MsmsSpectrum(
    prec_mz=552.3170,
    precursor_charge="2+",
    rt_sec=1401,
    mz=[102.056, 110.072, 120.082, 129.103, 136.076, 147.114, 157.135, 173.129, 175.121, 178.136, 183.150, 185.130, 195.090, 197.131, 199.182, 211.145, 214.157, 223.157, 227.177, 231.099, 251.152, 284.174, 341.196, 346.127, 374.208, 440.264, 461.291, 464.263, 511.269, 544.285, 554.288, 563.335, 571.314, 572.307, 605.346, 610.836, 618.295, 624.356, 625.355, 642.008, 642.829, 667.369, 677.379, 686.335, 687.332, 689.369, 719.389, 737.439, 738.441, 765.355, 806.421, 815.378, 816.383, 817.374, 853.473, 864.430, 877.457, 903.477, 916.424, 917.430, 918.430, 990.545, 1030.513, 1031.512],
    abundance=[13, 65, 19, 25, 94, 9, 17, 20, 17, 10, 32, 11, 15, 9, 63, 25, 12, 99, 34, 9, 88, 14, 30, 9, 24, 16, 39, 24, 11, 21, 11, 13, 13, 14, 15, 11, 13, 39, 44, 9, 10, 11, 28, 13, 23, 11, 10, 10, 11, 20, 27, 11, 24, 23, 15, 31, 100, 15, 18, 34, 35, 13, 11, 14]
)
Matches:
1. LLAENVAFAR	99%
Mods: none; Molecular formula: C50H82N14O14; Precursor error: +5.4 ppm; Share of listed intensity explained: 22%; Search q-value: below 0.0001; Protein: 5-methylthioadenosine/S-adenosylhomocysteine deaminase (DEACI_1358, A0A8S0X4R7); Observed mass: 1102.619 Da
Identified fragments: 175.121 [y1]; 464.263 [y4]; 563.335 [y5]; 677.379 [y6]; 806.421 [y7]; 877.457 [y8]; 990.545 [y9]; 227.177 [b2]; 199.182 [a2]; 102.056 [Imm-E]; 120.082 [Imm-F]
Likely co-fragmented peptide: HIPIYLTEDMVGHK (3+, m/z 551.62): 147.114 [y1]; 251.152 [b2]; 284.174 [y2]; 341.196 [y3]; 440.264 [y4]; 461.291 [b4]; 624.356 [b5]; 686.335 [y6]; 737.439 [b6]; 815.378 [y7]; 916.424 [y8]

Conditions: The sample under study is from Acididesulfobacillus acetoxydans. Experimental condition: strain: DSM 29876; material: cells; medium: anoxic basal medium with glycerol and yeast extract; time: mid-exponential phase; treatment: sulfate as electron acceptor (20 mM sulfate). Cleaved with trypsin. Acquisition: HCD on Orbitrap Exploris 480.